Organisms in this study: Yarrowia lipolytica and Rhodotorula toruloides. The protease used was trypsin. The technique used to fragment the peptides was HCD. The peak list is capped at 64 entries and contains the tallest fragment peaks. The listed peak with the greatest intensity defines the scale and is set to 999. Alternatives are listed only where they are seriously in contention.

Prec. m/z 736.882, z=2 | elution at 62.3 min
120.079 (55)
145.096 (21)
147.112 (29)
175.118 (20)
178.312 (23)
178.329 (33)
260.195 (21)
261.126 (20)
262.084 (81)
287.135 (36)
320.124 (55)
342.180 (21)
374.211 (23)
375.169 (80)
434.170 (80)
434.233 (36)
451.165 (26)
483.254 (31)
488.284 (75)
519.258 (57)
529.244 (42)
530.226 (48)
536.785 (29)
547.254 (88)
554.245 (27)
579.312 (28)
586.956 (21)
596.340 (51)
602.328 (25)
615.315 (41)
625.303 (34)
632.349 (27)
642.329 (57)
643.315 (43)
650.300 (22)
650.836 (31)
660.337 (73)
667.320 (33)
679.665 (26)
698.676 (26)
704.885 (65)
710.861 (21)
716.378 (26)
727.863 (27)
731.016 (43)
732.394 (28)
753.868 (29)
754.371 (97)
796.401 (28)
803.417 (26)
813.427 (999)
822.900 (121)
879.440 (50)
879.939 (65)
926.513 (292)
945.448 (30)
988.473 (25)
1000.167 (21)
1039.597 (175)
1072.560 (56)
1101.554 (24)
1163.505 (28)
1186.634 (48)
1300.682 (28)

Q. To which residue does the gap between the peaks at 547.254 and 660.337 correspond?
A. The gap equals 113.083 and corresponds to leucine or isoleucine (L/I), which has a residue mass of 113.084.

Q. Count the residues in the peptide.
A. 13 residues long.

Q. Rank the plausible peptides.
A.
- TANM[Oxidation]LLPNNPMLK (0.99)

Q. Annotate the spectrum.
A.
813.427 → y7
926.513 → y8
1039.597 → y9
547.254 → b5
262.084 → internal NM[Oxidation]
434.170 → b4
375.169 → internal NM[Oxidation]L
488.284 → y4
660.337 → b6
704.885 → prec-CH4SO²⁺
519.258 → a5
642.329 → b6-H2O
596.340 → b6-CH4SO
530.226 → b5-NH3
1186.634 → y10
643.315 → b6-NH3
529.244 → b5-H2O
287.135 → b3
667.320 → internal PNNPML
650.836 → y11²⁺
483.254 → b5-CH4SO
147.112 → y1
796.401 → y7-NH3
1300.682 → y11
716.378 → y6
602.328 → y5
374.211 → y3-NH3
260.195 → y2
145.096 → a2
261.126 → internal M[Oxidation]L